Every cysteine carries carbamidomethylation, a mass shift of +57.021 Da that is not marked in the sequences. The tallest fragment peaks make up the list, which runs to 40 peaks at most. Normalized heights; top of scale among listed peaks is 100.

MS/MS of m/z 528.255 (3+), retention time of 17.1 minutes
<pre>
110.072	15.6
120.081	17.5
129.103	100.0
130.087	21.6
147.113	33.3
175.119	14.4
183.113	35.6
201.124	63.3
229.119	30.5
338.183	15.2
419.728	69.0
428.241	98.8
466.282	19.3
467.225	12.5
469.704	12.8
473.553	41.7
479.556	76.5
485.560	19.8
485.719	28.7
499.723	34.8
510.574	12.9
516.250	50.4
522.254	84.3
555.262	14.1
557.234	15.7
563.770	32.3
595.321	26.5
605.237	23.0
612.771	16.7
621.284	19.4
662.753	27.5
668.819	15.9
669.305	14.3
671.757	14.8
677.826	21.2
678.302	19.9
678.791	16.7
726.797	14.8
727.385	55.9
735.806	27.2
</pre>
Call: EVLDKHIDEYRK plus a calcium ion in place of two protons (+37.947 Da), site not determined
Probability: 0.90
Protein: Apolipoprotein A-I (APOA1, B5XBH3)
Protein positions: 126-137
Precursor neutral mass: 1581.743 Da
Assigned peaks:
- 129.103: y1-H2O
- 522.254: precursor-H2O^3
- 201.124: a2
- 499.723: y7^2
- 147.113: y1
- 563.770: y8^2
- 229.119: b2
- 485.719: b8-H2O^2
- 595.321: y4
- 130.087: y1-NH3
- 677.826: y10^2
- 621.284: y9^2
- 466.282: y3
- 612.771: y9-NH3^2
- 668.819: y10-H2O^2
- 110.072: imm H
- 555.262: y8-NH3^2

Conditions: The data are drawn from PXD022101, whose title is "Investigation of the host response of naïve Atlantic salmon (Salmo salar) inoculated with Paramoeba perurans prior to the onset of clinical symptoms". Origin (species): Salmo salar. Recorded for this sample: material: blood serum. The digest was prepared with trypsin. Acquired on Q Exactive with HCD.